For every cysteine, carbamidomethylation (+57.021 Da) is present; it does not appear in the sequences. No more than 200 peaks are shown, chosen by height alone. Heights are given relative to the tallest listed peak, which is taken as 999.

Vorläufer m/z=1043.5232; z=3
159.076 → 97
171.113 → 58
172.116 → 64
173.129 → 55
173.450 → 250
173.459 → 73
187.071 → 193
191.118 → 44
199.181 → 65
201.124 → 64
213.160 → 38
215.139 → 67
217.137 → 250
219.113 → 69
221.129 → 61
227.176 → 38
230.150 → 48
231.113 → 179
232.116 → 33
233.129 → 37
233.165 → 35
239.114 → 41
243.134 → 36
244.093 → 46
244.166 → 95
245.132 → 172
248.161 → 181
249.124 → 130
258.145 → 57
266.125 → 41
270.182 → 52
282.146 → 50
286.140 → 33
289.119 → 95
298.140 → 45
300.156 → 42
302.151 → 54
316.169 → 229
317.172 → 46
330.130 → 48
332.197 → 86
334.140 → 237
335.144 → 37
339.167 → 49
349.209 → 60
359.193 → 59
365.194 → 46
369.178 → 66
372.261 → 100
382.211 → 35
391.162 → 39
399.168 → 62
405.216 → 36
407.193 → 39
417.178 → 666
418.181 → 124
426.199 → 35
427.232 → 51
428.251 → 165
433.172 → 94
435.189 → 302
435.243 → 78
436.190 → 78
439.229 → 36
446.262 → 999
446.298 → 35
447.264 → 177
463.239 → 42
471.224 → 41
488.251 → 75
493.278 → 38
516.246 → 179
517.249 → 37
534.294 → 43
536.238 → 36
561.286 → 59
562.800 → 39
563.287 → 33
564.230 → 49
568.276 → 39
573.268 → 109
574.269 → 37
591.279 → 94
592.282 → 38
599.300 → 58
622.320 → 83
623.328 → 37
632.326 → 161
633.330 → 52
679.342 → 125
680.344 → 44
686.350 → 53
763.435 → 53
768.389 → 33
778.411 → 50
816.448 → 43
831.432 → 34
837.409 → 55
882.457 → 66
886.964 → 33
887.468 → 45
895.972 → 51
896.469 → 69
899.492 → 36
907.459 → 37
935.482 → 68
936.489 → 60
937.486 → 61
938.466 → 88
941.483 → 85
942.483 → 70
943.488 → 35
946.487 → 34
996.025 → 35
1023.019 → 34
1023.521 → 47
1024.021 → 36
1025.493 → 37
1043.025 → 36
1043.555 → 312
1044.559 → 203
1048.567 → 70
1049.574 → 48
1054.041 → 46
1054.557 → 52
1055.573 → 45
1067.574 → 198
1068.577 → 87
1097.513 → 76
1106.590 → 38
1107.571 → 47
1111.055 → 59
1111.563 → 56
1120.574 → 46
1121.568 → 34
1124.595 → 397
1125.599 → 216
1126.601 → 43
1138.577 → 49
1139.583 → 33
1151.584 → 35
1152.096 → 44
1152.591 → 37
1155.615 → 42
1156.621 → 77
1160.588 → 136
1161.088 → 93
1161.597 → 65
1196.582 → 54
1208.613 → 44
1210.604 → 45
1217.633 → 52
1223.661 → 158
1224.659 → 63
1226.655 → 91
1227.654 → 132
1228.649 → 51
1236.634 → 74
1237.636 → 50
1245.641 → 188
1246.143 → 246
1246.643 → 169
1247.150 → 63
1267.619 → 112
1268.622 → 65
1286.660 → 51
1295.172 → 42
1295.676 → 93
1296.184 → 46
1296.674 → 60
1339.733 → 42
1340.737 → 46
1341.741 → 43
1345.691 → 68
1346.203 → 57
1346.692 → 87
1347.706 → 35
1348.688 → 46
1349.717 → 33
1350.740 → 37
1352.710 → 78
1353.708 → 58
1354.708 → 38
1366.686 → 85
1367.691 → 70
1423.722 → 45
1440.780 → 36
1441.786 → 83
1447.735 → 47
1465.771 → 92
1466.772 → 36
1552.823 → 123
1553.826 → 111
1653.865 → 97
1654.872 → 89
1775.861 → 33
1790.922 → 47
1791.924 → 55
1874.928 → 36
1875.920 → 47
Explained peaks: nothing assigned
Suggested sequence: no confident match

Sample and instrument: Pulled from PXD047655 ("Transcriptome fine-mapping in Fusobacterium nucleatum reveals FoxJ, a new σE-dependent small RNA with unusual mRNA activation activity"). This one is from Fusobacterium nucleatum subsp. nucleatum ATCC 23726. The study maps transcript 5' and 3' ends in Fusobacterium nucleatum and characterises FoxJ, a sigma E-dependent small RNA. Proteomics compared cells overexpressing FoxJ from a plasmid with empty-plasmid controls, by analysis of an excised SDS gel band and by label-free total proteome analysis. Conditions of this sample: strain: ATCC 23726; material: cells; genome: NZ_CP028109.1. Digest: trypsin. Instrument: Orbitrap Fusion, HCD.